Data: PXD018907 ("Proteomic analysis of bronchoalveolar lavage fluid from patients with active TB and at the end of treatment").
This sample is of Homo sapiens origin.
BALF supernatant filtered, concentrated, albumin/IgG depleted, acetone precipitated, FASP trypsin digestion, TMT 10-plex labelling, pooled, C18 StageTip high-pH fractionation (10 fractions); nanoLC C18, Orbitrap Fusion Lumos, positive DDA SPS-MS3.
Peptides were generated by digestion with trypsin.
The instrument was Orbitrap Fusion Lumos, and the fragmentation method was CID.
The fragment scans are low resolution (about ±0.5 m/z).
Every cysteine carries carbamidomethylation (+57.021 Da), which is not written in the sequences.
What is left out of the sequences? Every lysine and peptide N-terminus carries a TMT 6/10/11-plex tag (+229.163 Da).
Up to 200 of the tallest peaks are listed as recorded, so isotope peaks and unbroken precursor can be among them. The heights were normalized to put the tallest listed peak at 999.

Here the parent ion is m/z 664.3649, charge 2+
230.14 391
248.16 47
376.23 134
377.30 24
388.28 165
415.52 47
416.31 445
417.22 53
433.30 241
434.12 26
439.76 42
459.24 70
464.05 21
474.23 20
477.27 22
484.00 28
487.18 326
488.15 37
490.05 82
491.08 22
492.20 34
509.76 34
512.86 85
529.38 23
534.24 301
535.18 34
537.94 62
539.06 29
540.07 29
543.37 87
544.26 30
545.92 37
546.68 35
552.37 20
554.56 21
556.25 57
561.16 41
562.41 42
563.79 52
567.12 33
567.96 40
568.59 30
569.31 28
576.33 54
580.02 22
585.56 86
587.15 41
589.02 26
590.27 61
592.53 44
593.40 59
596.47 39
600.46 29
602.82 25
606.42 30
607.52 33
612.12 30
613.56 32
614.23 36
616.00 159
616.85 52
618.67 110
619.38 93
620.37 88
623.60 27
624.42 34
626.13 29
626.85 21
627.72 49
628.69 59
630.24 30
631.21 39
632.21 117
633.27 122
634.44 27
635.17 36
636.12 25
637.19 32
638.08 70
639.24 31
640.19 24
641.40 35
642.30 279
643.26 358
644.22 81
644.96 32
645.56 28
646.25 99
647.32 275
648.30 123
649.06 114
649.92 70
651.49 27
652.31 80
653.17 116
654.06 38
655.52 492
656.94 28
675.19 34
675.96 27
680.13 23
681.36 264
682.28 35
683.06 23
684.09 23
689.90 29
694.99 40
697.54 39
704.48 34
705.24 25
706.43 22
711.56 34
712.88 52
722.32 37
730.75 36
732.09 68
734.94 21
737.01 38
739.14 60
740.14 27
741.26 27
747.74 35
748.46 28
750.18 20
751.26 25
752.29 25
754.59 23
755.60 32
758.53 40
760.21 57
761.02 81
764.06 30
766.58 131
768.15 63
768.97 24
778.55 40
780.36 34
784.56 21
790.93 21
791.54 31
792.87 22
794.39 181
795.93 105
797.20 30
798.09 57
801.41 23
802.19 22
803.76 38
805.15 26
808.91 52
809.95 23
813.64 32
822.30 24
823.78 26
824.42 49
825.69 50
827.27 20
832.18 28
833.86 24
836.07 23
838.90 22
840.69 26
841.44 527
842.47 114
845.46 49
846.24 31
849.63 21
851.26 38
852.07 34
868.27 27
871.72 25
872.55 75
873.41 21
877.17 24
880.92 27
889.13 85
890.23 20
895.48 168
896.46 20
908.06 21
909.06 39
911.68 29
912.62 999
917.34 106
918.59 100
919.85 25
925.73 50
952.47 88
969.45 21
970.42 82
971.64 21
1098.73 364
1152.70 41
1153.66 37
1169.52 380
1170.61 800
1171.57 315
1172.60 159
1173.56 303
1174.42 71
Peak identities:
m/z 376.23: y1
m/z 433.30: y2
m/z 534.24: y3
m/z 681.36: y4
m/z 841.44: y5
m/z 912.62: y6
m/z 416.31: b1
m/z 487.18: b2
m/z 647.32: b3
m/z 794.39: b4
m/z 895.48: b5
m/z 952.47: b6
m/z 388.28: a1
m/z 619.38: a3
m/z 655.52: parent-18(2+)
m/z 377.30: y1 M+1
m/z 417.22: b1 M+1
m/z 434.12: y2 M+1
m/z 488.15: b2 M+1
m/z 535.18: y3 M+1
m/z 648.30: b3 M+1
m/z 682.28: y4 M+1
m/z 842.47: y5 M+1
m/z 896.46: b5 M+1
Candidate sequences:
  WACFTGK | 0.99
PTMs: only the fixed ones
Chemical formula: C56[13C]8H96N12[15N]2O14S
Explained intensity: 33%
Backbone bonds with an ion: 6 of 6
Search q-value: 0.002
Taxon: Homo sapiens
Peptide ends: one end was not made by the enzyme
Order not fixed by the main ion series: none